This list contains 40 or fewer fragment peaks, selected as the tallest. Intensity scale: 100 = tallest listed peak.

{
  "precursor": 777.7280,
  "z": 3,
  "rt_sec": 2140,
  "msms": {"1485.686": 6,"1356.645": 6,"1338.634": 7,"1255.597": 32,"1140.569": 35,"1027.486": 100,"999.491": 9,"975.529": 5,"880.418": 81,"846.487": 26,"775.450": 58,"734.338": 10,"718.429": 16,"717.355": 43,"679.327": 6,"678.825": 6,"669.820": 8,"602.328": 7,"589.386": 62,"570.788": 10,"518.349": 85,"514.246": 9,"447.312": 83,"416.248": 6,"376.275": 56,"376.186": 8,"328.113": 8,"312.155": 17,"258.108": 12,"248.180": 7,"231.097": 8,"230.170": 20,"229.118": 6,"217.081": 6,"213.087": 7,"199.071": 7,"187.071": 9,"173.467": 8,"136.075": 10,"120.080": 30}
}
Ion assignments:
b5: 1027.486
y3: 518.349
y2: 447.312
b4: 880.418
y4: 589.386
y6: 775.450
y1: 376.275
b3: 717.355
b6: 1140.569
b7: 1255.597
F immonium: 120.080
y7: 846.487
tag ion: 230.170
y5: 718.429
EAG internal: 258.108
Y immonium: 136.075
GE internal: 187.071
a5: 999.491
TE internal: 231.097
FLD internal: 376.186
DT-H2O internal: 199.071
TE-H2O internal: 213.087
b8-H2O: 1338.634
b2: 602.328
b1: 416.248
DT internal: 217.081
LD internal: 229.118
b9: 1485.686
b8: 1356.645
y8: 975.529
Putative IDs:
  (+229.16)-WWDYFLDTEAGEAAAK(+229.16) | 99%
Modifications: a TMT 6/10/11-plex tag on the N-terminus and a TMT 6/10/11-plex tag on K16; Elemental formula: C104[13C]8H157N21[15N]2O31; Protein: Fatty acid hydroxylase domain-containing protein (CTHT_0032630, G0S586); Residues: 302-317; Neutral mass: 2330.162 Da; Stretches of unproven order: none

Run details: Sample from Thermochaetoides thermophila. Sample details: strain: CGMCC 3.17990; material: mycelium; medium: CCM medium; time: 3 days growth; temperature: 30, 50 and 55 °C mixed in one TMT set; fraction: 16. Protease: trypsin. Instrument = Q Exactive Plus; fragmentation = HCD.